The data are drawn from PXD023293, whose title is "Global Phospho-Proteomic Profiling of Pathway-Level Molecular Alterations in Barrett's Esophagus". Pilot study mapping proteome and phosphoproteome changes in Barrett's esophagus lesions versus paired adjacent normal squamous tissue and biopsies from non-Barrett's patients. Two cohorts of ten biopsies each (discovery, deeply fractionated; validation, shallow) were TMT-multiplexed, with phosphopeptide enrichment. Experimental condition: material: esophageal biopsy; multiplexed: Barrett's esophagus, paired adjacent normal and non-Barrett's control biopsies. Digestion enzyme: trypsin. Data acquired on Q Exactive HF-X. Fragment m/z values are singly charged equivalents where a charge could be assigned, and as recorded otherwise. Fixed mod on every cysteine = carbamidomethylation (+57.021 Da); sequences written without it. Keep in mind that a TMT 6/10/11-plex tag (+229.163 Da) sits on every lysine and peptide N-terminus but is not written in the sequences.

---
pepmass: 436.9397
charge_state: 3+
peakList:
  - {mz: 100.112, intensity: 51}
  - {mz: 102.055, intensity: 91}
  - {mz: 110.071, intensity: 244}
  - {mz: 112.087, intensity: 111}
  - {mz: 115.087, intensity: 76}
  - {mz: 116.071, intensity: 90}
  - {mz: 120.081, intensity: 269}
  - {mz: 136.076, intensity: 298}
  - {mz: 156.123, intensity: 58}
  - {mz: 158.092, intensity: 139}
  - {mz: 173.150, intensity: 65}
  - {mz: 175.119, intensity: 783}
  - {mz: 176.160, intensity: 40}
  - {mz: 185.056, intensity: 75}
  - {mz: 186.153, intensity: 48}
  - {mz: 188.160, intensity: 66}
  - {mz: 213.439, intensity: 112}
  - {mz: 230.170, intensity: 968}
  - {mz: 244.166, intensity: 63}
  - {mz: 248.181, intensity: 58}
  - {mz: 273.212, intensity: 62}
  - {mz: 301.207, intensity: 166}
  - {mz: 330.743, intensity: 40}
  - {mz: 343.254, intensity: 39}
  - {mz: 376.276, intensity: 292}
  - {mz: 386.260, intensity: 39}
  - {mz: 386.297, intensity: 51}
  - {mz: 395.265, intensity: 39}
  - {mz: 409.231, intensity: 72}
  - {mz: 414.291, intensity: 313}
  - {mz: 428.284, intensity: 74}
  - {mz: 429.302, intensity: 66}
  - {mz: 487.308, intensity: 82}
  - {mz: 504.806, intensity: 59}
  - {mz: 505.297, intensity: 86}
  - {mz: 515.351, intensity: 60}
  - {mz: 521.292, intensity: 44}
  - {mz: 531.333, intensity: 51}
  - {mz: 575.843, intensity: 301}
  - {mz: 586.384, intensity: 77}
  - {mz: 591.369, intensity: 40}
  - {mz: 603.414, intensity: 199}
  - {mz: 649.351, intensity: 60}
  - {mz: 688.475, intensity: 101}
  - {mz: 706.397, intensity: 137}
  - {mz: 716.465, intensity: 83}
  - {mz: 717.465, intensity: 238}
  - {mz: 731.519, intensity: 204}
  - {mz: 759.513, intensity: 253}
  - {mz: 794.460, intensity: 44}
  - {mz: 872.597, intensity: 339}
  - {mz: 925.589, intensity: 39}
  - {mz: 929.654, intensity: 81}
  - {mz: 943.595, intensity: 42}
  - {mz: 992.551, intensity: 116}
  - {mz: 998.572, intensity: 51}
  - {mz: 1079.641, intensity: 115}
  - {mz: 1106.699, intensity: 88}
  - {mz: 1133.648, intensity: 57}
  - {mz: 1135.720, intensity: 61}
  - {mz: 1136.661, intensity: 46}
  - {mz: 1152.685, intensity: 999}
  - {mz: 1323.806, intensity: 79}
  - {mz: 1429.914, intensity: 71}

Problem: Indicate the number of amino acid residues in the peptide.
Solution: The peptide is 7 residues long.

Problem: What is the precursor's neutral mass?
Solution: The m/z less the proton mass (1.00728), all multiplied by 3, is 1307.797 Da.

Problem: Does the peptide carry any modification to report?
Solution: No, there is none to report.

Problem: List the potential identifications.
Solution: ALYEAKR - 0.85

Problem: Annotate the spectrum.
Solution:
175.119,y1 +R
603.414,y3 +AK
504.806,y6++ +LYE
301.207,b1 +A
414.291,b2 +L
706.397,b4 +YE
158.092,y1-NH3
515.351,y2-NH3
586.384,y3-NH3
273.212,a1
386.297,a2
102.055,imm E
112.087,imm R-NH3
136.076,imm Y
230.170,cleaved tag